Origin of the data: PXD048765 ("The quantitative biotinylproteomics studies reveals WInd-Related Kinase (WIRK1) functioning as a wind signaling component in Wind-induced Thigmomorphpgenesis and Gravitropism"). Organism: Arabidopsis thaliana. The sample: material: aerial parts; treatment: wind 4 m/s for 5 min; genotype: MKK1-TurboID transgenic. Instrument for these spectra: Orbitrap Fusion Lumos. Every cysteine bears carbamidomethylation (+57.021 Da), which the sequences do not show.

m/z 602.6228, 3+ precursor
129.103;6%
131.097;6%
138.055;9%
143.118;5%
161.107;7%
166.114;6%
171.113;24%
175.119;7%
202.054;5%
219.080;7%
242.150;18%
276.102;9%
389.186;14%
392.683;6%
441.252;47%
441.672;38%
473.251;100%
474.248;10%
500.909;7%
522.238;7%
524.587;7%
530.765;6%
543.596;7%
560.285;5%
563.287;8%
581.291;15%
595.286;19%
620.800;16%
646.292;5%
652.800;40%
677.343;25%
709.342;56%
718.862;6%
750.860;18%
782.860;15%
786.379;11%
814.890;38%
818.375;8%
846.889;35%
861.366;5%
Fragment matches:
- y1 +R, 175.119
- y2++ +R, 166.114
- y7++, 473.251
- y8++ +D, 530.765
- y9++ +E, 595.286
- y10++ +D, 652.800
- y11++ +L, 709.342
- y12++ +M[+15.9949], 782.860
- y12+++, 522.238
- y13++ +A, 818.375
- y14++ +G, 846.889
- b2 +LG, 171.113
- b3 +A, 242.150
- b4 +M[+15.9949], 389.186
- b8, 861.366
- y7-CH4SO++, 441.252
- y9-CH4SO++, 563.287
- y10-CH4SO++, 620.800
- y11-CH4SO++, 677.343
- y12-CH4SO++, 750.860
- y13-CH4SO++, 786.379
- y14-CH4SO++, 814.890
- a2, 143.118
- precursor-CH4SO+++, 581.291
- internal AM[+15.9949], 219.080
- internal GAM[+15.9949], 276.102
Shortlist:
1. LGAM[+15.9949]LDEDPQLM[+15.9949]ERR - 99%
PTMs: oxidation on M4 and oxidation on M12
Cleavages seen: 10 of 14
From protein: Phragmoplastin DRP1C (DRP1C, Q8LF21)
Species: Arabidopsis thaliana